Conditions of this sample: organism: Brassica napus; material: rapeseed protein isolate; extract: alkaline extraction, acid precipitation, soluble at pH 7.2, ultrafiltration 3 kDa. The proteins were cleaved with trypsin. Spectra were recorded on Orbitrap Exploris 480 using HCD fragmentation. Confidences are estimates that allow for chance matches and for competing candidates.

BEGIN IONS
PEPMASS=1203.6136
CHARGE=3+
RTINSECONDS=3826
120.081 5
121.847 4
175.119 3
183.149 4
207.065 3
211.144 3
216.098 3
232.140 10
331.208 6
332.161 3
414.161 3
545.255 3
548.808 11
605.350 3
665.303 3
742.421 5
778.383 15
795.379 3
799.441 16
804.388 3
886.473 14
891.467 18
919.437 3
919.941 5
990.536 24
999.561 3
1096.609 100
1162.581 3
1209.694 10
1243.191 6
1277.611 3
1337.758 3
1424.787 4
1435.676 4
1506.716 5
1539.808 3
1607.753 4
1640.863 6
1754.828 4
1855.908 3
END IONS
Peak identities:
175.12 → y(1)
232.14 → y(2)
331.21 → y(3)
742.42 → y(7)
799.44 → y(8)
886.47 → y(9)
999.56 → y(10)
1096.61 → y(11)
548.81 → y(11)^2
1209.69 → y(12)
605.35 → y(12)^2
1337.76 → y(13)
1424.79 → y(14)
1539.81 → y(15)
1640.86 → y(16)
665.30 → b(7)
778.38 → b(8)
891.47 → b(9)
990.54 → b(10)
1162.58 → b(12)
1277.61 → b(13)
1435.68 → b(15)
1506.72 → b(16)
1607.75 → b(17)
804.39 → b(17)^2
1754.83 → b(18)
795.38 → b(17)-18^2
919.44 → b(19)-18^2
919.94 → b(19)-17^2
183.15 → internal IP-28
211.14 → internal IP
216.10 → internal SQ
120.08 → immonium F
Candidate: HAGDLGNIIVGDDGTATFTITDSQIPLSGPNSIVGR
Conf.: 99%
Other possibilities: none close
Precursor mass error: +2.0 ppm; Bonds covered: 23 of 35; Precursor neutral mass: 3607.819 Da; Order not fixed by the main ion series: H1-N7, G11-D12, G14-T15, T19-I20, P30-I33